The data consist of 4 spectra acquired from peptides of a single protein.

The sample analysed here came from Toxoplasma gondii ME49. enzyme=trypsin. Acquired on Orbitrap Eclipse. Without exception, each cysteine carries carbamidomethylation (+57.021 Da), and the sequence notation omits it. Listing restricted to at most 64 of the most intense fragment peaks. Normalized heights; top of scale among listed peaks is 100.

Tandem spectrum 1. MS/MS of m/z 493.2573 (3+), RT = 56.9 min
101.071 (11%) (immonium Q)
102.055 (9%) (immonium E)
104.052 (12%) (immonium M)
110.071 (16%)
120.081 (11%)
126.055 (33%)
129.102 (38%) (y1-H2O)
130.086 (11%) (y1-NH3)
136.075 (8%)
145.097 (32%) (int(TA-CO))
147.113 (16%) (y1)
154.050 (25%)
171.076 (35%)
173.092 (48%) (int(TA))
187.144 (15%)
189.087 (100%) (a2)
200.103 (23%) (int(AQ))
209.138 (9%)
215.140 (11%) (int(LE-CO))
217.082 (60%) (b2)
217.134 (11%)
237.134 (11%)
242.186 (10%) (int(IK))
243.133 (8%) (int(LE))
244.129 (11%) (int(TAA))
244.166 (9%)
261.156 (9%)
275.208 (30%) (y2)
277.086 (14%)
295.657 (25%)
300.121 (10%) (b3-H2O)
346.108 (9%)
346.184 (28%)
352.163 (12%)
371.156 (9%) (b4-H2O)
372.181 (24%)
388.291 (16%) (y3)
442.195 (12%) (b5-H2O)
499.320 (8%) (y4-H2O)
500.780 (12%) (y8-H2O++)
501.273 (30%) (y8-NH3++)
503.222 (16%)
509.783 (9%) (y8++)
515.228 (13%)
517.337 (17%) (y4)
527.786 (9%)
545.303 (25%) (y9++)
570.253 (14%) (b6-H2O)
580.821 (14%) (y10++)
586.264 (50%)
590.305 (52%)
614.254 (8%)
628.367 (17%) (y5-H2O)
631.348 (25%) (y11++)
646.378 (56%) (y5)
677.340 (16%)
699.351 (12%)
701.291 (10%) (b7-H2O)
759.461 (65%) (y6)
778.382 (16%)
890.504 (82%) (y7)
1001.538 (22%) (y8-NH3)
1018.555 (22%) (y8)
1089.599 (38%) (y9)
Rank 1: SETAAQMLEEIKK
Certainty: 0.99

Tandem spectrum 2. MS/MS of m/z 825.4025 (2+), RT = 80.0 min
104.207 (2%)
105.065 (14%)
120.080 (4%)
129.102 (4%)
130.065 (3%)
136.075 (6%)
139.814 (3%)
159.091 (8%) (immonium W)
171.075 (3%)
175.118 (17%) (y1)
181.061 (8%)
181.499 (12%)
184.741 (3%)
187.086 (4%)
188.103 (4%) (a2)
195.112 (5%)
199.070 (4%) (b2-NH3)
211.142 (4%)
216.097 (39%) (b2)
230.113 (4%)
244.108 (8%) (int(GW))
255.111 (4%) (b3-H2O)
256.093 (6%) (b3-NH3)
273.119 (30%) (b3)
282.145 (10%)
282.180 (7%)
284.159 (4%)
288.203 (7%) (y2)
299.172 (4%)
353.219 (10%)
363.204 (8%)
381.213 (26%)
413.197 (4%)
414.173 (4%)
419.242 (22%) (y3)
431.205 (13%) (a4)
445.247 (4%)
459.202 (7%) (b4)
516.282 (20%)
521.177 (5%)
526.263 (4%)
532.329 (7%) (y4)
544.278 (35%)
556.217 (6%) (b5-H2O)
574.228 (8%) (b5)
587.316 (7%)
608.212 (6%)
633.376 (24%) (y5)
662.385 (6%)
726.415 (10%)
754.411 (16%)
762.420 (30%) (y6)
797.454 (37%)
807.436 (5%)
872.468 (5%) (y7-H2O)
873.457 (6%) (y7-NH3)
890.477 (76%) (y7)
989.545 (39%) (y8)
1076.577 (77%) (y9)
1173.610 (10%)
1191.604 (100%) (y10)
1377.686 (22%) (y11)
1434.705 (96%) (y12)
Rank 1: SQGWDSVQETIMIR
Certainty: 0.99

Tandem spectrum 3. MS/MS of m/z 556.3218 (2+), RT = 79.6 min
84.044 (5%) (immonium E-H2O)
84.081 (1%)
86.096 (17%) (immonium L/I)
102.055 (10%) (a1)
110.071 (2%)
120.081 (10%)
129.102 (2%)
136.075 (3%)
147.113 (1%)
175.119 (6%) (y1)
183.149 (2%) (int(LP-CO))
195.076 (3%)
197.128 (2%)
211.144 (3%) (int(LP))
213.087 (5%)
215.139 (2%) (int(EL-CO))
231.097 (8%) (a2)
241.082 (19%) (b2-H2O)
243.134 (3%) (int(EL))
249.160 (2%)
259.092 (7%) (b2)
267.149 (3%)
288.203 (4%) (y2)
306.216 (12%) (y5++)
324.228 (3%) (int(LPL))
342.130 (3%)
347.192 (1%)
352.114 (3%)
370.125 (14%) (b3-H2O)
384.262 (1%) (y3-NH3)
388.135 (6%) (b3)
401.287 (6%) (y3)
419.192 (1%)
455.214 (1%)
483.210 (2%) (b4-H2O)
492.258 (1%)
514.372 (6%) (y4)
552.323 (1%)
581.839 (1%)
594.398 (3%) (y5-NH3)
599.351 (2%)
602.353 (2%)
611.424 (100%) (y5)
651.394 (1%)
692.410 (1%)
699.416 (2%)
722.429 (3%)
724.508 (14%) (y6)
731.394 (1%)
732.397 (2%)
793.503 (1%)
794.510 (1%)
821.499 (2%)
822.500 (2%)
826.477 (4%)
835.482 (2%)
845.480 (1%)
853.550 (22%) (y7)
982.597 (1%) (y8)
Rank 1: EEELPLLIR
Certainty: 0.99
Apparently also in the isolation window: ALRPNVAVLEAALAEK (3+), giving 147.11 -> y1; 347.19 -> y3; 552.32 -> b5; 602.35 -> y6; 651.39 -> b6; 722.43 -> b7; 731.39 -> y7; 821.50 -> b8

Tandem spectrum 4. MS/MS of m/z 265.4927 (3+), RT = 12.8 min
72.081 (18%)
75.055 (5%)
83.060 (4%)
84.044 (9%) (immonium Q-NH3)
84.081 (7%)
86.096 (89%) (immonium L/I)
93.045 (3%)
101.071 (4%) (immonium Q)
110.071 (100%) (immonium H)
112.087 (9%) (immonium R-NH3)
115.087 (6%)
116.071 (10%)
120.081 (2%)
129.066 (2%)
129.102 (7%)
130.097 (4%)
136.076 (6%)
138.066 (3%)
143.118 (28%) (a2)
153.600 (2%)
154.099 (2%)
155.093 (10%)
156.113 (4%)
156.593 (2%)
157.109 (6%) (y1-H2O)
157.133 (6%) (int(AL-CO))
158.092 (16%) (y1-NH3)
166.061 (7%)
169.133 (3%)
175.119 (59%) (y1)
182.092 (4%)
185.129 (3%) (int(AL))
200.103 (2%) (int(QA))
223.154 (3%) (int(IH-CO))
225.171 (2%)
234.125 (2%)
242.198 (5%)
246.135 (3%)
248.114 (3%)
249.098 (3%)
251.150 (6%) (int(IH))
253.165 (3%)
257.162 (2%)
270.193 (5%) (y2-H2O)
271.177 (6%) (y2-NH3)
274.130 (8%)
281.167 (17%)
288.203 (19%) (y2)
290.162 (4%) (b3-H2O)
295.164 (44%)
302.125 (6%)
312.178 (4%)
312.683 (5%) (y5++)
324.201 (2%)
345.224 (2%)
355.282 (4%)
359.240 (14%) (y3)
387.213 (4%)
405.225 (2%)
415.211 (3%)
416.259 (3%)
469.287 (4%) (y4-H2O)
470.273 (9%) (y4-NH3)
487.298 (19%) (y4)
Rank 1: GIHQALR
Certainty: 0.99

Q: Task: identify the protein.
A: Eukaryotic initiation factor-3 subunit 10, putative (TGME49_201680, S8GP08).

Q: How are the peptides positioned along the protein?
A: SQGWDSVQETIMIR (41-54), GIHQALR (158-164), SETAAQMLEEIKK (662-674), EEELPLLIR (743-751).

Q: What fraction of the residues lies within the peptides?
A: Residue count: 43 covered of 1033 total (4%).